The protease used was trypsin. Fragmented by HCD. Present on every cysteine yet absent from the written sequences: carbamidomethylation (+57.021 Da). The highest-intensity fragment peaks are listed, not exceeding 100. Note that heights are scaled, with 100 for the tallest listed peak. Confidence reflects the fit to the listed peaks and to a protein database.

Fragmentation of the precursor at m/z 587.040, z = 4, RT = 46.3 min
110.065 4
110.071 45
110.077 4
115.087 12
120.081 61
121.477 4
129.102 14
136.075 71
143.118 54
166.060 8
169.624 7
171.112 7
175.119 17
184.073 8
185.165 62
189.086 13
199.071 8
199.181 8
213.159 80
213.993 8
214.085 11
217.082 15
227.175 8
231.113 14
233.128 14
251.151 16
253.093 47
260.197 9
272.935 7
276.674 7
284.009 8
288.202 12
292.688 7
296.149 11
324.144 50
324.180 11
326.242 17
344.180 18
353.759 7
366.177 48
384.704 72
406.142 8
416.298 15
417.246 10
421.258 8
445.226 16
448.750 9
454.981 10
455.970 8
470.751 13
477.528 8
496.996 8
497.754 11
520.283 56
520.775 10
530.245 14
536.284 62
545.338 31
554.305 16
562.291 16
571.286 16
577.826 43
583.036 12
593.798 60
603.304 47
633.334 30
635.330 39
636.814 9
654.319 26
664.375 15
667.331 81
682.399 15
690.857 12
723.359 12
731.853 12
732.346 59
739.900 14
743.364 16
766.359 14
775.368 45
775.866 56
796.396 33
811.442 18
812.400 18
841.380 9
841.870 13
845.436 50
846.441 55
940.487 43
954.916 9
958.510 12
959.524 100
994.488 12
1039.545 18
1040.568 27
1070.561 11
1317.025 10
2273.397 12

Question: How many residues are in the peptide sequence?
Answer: It has 19 residues.

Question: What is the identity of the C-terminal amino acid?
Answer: Residue: lysine (K).

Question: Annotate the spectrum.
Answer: Imm-H = 110.071; Imm-F = 120.081; y1-H2O = 129.102; Imm-Y = 136.075; a2 = 143.118; b2 = 171.112; int IHD = 366.177; y3 = 416.298; b4 = 421.258; y10+++ = 445.226; y7++ = 470.751; y8++ = 520.283; b5 = 536.284; y4 = 545.338; y9++ = 593.798; b6 = 633.334; y10-CH4SO++ = 635.330; y10++ = 667.331; y5 = 682.399; y11++ = 731.853; y12-H2O++ = 766.359; y12++ = 775.368; y12++ M+1 = 775.866; b7 = 796.396; y6 = 811.442; y7 = 940.487; y8 = 1039.545

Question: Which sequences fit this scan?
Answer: GIIHDPYSEFM(ox)VEEHELRK
Assignment confidence: 90%
Competing matches: nothing close

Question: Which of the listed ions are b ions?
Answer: b2, b4, b5, b6 and b7.

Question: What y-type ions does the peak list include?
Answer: y3, y4, y5, y6, y7, y8, y9, y10, y11 and y12.

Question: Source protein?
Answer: Gamma-tubulin complex component 2 (TUBGCP2, Q9BSJ2), residues 398 to 416.

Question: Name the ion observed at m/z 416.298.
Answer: The peak at m/z 416.298 belongs to y3, i.e. the last 3 residues (LRK), charge 1+.